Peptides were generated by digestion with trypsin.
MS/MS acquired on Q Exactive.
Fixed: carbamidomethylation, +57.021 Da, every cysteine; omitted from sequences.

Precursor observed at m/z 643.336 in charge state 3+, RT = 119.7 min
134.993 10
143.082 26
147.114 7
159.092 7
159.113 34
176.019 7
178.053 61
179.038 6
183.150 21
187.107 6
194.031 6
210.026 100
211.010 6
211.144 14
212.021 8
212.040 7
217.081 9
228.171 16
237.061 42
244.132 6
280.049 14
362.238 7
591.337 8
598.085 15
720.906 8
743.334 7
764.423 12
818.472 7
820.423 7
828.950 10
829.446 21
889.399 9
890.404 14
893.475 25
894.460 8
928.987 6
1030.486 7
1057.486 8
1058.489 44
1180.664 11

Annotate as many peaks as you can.
147.11,y1
362.24,y3
818.47,y7
1180.66,y10
720.91,y12++
764.42,y13++
828.95,y14++
893.48,y15++
928.99,y16++
143.08,b2
820.42,y14-NH3++
244.13,a3

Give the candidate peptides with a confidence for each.
  AAEESFLSFKELVDKSK [almost certain]